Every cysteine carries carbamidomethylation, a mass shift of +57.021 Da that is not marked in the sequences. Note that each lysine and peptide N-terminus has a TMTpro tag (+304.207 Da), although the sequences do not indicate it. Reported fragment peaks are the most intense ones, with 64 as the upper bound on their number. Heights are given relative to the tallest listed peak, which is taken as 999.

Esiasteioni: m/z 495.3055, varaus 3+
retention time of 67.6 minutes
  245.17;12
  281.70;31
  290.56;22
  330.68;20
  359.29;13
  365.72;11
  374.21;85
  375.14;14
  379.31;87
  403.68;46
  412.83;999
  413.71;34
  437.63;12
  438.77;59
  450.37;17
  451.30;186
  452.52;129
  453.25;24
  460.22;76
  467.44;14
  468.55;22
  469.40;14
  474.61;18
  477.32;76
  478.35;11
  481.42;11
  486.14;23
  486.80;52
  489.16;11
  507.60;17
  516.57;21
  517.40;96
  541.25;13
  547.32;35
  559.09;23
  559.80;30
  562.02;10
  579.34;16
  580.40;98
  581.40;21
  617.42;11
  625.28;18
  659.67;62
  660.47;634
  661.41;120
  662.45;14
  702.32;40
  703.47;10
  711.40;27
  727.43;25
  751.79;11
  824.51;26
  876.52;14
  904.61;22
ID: EILPFEK
Match probability: 0.98
Close rivals: none found
Error: +0.2 ppm
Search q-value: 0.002
Protein match: SAFB-like transcription modulator (SLTM, Q9NWH9)
Residues: 603-609
Species: Homo sapiens
Neutral mass: 1482.895 Da
Order not shown by the fragments: E1-I2
What each peak is: 412.83 is y4++, 660.47 is b3, 451.30 is y1, 661.41 is b3 iso1, 580.40 is y2, 379.31 is b4++, 547.32 is b2, 824.51 is y4, 727.43 is y3, 904.61 is b5, 581.40 is y2 iso1

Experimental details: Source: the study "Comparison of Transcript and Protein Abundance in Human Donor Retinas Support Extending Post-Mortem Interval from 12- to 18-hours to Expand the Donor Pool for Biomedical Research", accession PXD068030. The sample was sourced from Homo sapiens. Sample details: material: retina (macular punch inferior to fovea); mixed in multiplex: post-mortem interval 12 h and 18 h, 7 donors; fraction: high pH fraction 29% acetonitrile. Digest: trypsin. The spectra come from Orbitrap Eclipse, and fragmentation was by CID. Fragment masses are of low resolution, good to about 0.5 m/z.